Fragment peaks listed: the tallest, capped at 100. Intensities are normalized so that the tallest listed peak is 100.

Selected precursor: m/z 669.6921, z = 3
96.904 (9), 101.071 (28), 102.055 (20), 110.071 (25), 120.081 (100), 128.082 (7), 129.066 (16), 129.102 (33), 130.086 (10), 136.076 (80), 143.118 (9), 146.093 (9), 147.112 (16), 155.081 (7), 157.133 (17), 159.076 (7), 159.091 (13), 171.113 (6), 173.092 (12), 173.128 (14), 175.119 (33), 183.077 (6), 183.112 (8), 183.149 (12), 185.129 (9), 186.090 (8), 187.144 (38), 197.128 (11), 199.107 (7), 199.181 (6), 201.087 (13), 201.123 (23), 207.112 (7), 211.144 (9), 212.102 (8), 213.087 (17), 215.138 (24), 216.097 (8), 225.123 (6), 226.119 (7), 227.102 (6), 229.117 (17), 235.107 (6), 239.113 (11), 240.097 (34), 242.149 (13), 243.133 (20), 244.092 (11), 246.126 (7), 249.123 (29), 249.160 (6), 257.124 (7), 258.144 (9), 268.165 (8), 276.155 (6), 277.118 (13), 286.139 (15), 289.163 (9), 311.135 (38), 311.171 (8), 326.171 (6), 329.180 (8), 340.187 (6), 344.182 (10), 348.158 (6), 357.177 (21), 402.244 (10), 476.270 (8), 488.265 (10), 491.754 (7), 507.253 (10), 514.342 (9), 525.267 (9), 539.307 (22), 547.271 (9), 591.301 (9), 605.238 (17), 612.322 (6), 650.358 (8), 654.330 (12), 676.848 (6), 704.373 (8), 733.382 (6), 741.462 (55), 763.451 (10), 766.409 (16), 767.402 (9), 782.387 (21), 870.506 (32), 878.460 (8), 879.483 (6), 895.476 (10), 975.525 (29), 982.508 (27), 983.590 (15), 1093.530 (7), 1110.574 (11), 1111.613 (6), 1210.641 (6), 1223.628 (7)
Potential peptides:
1. QQALTIELQSLQDHLNR (prob. 99%)
Formula: C85H143N27O29; Mass error: -0.0 ppm; Explained intensity: 32%; Bond coverage: 13 of 16; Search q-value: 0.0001; Order taken from the database: A3-T5
Fragment assignments: 175.119 (y1), 289.163 (y2), 402.244 (y3), 539.307 (y4), 654.330 (y5), 782.387 (y6), 895.476 (y7), 982.508 (y8), 491.754 (y8^2+), 1110.574 (y9), 1223.628 (y10), 612.322 (y10^2+), 676.848 (y11^2+), 733.382 (y12^2+), 257.124 (b2), 878.460 (y7-NH3), 1093.530 (y9-NH3), 547.271 (y9-NH3^2+), 239.113 (b2-H2O), 240.097 (b2-NH3), 311.135 (b3-NH3), 525.267 (b5-NH3), 766.409 (b7-H2O), 767.402 (b7-NH3), 879.483 (b8-H2O), 101.071 (a1), 311.171 (internal-LQS-H2O), 326.171 (internal-TIE-H2O), 329.180 (internal-LQS), 344.182 (internal-TIE), 357.177 (internal-LQD), 102.055 (E immonium), 110.071 (H immonium)

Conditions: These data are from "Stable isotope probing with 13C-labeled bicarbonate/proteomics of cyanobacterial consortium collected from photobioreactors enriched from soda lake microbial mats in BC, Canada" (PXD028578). Recorded for this sample: organism: cyanobacterial consortium (Candidatus Phormidium alkaliphilum with heterotrophic bacteria); material: cell pellet; treatment: 13C-bicarbonate (2% 13C); setting: stirred photobioreactor, 16:8 h light:dark. Proteolytic enzyme: trypsin. Fragment spectra were generated by HCD and measured on Q Exactive.